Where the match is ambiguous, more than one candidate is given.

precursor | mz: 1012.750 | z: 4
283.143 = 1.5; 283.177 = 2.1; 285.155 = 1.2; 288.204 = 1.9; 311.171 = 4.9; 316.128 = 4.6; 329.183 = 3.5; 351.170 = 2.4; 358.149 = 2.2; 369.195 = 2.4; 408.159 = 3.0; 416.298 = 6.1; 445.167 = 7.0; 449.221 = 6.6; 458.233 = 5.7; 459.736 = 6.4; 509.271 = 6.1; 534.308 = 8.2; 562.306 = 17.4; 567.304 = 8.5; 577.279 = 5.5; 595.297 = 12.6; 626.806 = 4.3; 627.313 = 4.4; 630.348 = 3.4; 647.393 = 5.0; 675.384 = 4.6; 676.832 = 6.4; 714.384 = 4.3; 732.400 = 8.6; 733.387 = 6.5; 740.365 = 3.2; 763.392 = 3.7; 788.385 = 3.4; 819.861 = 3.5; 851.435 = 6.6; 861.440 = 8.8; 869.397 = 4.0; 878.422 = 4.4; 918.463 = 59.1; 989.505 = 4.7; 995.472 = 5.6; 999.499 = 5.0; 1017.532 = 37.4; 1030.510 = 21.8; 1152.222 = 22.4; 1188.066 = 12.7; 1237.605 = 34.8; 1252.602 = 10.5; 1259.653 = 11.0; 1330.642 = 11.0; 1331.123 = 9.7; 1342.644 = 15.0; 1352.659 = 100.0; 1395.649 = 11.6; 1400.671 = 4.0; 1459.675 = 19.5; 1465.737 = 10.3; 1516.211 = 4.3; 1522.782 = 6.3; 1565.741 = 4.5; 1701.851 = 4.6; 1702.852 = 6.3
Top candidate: VTWAHPEFGQVLASCSFDRTAAVWEEIVGESNDKLR
Reliability: probable, 90%
Alternative assignments: none
PTMs: none
Formula: C180H271N49O56S
Calculated monoisotopic mass: 4046.9585 Da
Share of listed intensity explained: 46%
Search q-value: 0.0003
Species: Mus musculus
Interpreted peaks: [(285.16, "GQV internal"), (288.20, "y2"), (316.13, "WE internal"), (369.20, "b3-H2O"), (416.30, "y3"), (458.23, "b4"), (459.74, "y8++"), (509.27, "y9++"), (567.30, "a5"), (577.28, "b10++"), (595.30, "b5"), (626.81, "b11++"), (627.31, "b11++ isotope"), (714.38, "y6-H2O"), (732.40, "y6"), (861.44, "y7"), (918.46, "y8"), (1017.53, "y9"), (1188.07, "b22++"), (1237.61, "b23++"), (1252.60, "b11"), (1259.65, "y11"), (1330.64, "b24++"), (1459.68, "b26++"), (1516.21, "b27++"), (1565.74, "b28++")]

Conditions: The sample was prepared from Mus musculus. Recorded for this sample: material: nuclear extract; extract: GFP-trap immunoprecipitate. Proteins were cut into peptides with trypsin. For these measurements the instrument was Q Exactive HF-X and fragmentation was done by HCD.